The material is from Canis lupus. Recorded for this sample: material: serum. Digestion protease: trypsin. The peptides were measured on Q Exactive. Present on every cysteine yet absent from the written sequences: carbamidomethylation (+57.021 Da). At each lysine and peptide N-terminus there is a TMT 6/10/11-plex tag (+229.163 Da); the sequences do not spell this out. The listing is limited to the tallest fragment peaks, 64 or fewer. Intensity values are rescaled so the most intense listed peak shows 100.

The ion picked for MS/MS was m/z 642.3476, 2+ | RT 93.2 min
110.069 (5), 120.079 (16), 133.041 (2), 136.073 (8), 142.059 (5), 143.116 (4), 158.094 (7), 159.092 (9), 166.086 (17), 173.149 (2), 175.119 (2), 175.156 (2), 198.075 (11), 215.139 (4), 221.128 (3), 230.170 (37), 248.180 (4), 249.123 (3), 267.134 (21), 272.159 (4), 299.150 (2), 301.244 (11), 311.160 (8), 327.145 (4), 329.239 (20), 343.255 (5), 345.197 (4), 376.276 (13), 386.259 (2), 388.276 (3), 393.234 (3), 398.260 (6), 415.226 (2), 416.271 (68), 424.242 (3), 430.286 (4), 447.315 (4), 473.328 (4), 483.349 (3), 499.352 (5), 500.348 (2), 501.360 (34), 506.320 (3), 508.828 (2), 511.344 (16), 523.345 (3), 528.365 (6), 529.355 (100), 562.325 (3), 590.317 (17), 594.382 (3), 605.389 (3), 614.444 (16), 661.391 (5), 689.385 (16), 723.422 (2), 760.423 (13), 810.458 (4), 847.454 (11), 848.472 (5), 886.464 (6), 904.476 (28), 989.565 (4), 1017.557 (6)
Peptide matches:
1) LSCVASGLTF (0.50)
2) LSCVASGITF (0.50)
These differ only by I and L, which have the same mass.
Assigned peaks for the leading candidate: imm(F) 120.079 | y1 166.086 | intact tag 230.170 | y2-18 249.123 | y2 267.134 | internal GLT 272.159 | b1 343.255 | b2 430.286 | a3 562.325 | b3 590.317 | a4 661.391 | b4 689.385 | b5 760.423 | b6 847.454 | b7-18 886.464 | b7 904.476 | a8 989.565 | b8 1017.557